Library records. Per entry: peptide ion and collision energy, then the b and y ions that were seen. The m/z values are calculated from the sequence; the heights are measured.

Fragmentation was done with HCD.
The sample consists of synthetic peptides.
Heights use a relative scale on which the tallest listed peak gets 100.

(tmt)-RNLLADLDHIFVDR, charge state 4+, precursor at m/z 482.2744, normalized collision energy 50
(175.119, 63) y1;
(193.639, 7) b1++;
(250.661, 19) b2++;
(290.146, 9) y2;
(307.203, 12) b3++;
(363.745, 14) b4++;
(386.271, 5) b1;
(389.214, 12) y3;
(399.263, 9) b5++;
(456.777, 100) b6++;
(500.314, 4) b2;
(513.319, 4) b7++;
(536.283, 47) y4;
(570.832, 25) b8++;
(613.398, 5) b3;
(649.367, 14) y5;
(726.482, 5) b4;
(786.426, 2) y6;
(797.519, 4) b5;
(912.546, 12) b6;
(1140.657, 2) b8

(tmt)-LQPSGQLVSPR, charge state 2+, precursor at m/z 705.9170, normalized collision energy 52
(175.119, 44) y1;
(272.172, 34) y2;
(343.254, 91) b1;
(359.204, 13) y3;
(458.272, 7) y4;
(471.313, 100) b2;
(571.356, 5) y5;
(655.398, 12) b4;
(712.419, 15) b5;
(840.478, 17) b6;
(843.468, 3) y8;
(940.521, 6) y9;
(953.562, 2) b7

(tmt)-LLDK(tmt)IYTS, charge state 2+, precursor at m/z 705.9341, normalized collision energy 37
(343.254, 100) b1;
(456.338, 72) b2;
(464.815, 20) b4++;
(521.357, 57) b5++;
(571.365, 41) b3;
(602.889, 64) b6++;
(653.413, 71) b7++;
(840.503, 24) y5;
(955.530, 56) y6;
(1068.614, 90) y7

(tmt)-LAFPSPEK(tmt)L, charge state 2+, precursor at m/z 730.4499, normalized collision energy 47
(343.254, 100) b1;
(358.231, 1) y4++;
(414.291, 100) b2;
(489.360, 23) y2;
(559.326, 2) y8++;
(561.360, 29) b3;
(618.402, 6) y3;
(658.413, 1) b4;
(715.455, 34) y4;
(745.445, 5) b5;
(802.487, 8) y5;
(899.540, 13) y6;
(1046.608, 2) y7